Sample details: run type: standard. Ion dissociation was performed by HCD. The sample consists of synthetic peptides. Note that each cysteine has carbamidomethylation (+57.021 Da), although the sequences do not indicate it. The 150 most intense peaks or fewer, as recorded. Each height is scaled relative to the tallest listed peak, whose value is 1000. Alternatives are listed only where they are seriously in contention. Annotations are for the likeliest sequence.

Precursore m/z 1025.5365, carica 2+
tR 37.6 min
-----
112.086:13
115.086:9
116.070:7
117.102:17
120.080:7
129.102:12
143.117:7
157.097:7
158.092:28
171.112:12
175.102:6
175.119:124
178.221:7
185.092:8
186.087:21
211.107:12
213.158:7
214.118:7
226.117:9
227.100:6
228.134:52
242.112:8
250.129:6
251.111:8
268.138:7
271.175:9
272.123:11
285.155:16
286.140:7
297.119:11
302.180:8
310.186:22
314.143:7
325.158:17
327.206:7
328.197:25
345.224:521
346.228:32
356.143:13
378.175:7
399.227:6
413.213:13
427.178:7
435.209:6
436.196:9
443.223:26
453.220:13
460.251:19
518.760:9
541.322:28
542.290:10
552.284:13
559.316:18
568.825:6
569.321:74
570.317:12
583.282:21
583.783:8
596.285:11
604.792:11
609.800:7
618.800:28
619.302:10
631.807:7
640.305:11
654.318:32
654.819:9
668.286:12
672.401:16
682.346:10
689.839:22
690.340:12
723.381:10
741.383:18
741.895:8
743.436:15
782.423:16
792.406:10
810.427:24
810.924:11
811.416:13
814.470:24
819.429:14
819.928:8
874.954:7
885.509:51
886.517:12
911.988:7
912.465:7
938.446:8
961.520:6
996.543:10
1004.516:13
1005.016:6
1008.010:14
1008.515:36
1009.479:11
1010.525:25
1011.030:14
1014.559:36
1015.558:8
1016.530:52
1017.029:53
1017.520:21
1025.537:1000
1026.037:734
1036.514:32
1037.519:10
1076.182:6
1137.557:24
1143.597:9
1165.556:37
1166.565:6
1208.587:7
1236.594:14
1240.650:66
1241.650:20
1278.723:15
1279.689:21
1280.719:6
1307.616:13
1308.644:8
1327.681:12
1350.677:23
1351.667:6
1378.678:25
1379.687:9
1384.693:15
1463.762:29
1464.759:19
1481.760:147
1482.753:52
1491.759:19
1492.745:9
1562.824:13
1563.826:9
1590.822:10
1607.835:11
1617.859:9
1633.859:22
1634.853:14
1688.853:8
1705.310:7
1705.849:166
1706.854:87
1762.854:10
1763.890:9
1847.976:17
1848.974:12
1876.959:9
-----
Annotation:
112.086 imm(R-NH3)
143.117 GL-CO internal
157.097 SP-CO internal
158.092 y1-NH3
171.112 GL internal
175.119 y1
185.092 SP internal
186.087 QG internal
211.107 b2-NH3
213.158 LV internal
214.118 AAA internal
227.100 PE internal
228.134 b2
242.112 PGS internal
271.175 y2-NH3
272.123 EAA internal
285.155 b3
286.140 DGL internal
314.143 QGQ internal
328.197 y3-NH3
345.224 y3
346.228 y3 M+1
356.143 PEE internal
413.213 b4
427.178 PEEA internal
443.223 y4-NH3
460.251 y4
518.760 b10²⁺
541.322 a5
542.290 y5-NH3
552.284 b5-NH3
559.316 y5
569.321 b5
583.282 b11²⁺
583.783 b11²⁺ M+1
609.800 b12-H2O²⁺
618.800 b12²⁺
619.302 b12²⁺ M+1
654.318 b13²⁺
654.819 b13²⁺ M+1
672.401 y6
689.839 b14²⁺
690.340 b14²⁺ M+1
723.381 b7
741.383 y15²⁺
743.436 y7
782.423 a8
792.406 b8-H2O
810.427 b8
814.470 y8
819.429 y16²⁺
819.928 y16²⁺ M+1
874.954 y17-NH3²⁺
885.509 y9
886.517 y9 M+1
996.543 y10-H2O
1008.515 a10
1014.559 y10
1015.558 y10 M+1
1016.530 parent-H2O²⁺
1017.029 parent-H2O²⁺ M+1
1025.537 parent²⁺
1026.037 parent²⁺ M+1
1036.514 b10
1037.519 b10 M+1
1137.557 a11
1143.597 y11
1165.556 b11
1166.565 b11 M+1
1236.594 b12
1240.650 y12
1241.650 y12 M+1
1307.616 b13
1327.681 y13
1350.677 a14
1378.678 b14
1379.687 b14 M+1
1384.693 y14
1463.762 y15-H2O
1464.759 y15-H2O M+1
1481.760 y15
1482.753 y15 M+1
1491.759 b15
1562.824 a16
1563.826 a16 M+1
1590.822 b16
1705.849 b17
1706.854 b17 M+1
1762.854 b18
Ranked matches: {"VQGQRPGSPEEAAALVDGLR": 0.99}
Modifications: none; Chemical formula: C86H144N28O30; Monoisotopic mass: 2049.0603 Da; Cleavages seen: 18 of 19; Observed mass: 2049.058 Da